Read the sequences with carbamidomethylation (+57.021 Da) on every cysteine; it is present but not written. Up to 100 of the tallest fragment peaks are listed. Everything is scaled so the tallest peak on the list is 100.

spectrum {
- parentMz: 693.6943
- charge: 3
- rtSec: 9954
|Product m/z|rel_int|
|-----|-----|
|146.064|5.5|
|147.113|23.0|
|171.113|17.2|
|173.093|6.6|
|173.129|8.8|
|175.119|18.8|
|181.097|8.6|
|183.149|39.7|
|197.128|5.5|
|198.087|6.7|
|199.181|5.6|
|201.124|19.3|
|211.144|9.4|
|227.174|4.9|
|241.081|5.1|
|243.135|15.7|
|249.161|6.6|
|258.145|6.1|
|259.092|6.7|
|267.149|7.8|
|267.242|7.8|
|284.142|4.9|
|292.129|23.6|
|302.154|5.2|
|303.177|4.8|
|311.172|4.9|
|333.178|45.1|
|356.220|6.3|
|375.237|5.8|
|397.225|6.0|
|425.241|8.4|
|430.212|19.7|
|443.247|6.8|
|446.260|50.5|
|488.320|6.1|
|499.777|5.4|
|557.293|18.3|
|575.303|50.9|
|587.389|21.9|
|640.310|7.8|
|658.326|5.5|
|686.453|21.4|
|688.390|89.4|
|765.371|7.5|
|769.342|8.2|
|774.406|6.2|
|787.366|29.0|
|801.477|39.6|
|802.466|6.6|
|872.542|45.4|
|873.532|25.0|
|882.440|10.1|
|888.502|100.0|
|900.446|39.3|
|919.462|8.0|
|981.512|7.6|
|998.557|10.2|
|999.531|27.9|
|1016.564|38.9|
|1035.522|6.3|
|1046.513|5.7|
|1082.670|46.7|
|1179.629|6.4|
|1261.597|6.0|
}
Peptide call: (+26)-M(ox)KQVEELYQSLLELGEK (60%)
Peaks accounted for: {"y(1) +K": 147.113, "y(3) +GE": 333.178, "y(4) +L": 446.260, "y(5) +E": 575.303, "y(6) +L": 688.390, "y(7) +L": 801.477, "y(8) +S": 888.502, "y(9) +Q": 1016.564, "y(10) +Y": 1179.629, "b(2) +(+26)-M(ox)K": 302.154, "b(3) +Q": 430.212, "b(5) +VE": 658.326, "b(6) +E": 787.366, "b(7) +L": 900.446, "y(2)-H2O": 258.145, "y(5)-H2O": 557.293, "y(9)-H2O": 998.557, "y(9)-NH3": 999.531, "y(9)-H2O++": 499.777, "b(2)-H2O": 284.142, "b(5)-H2O": 640.310, "b(7)-H2O": 882.440, "a(1)": 146.064, "internal-LG": 171.113, "internal-SL-CO": 173.129, "internal-LL-CO": 199.181, "internal-SL": 201.124, "internal-LL": 227.174, "internal-EE-H2O": 241.081, "internal-EL": 243.135, "internal-EE": 259.092, "internal-YQ": 292.129, "internal-LLE": 356.220, "internal-SLLE": 443.247}

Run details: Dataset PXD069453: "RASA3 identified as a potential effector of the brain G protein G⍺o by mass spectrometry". Organism of origin: Mus musculus. Recorded for this sample: material: whole brain lysate immunoprecipitate; treatment: anti-Gαo IP, GDP; dose: 100 µM nucleotide; extract: gel plug in-gel tryptic digest. Proteins were cut into peptides with trypsin. These spectra were measured on Q Exactive Plus.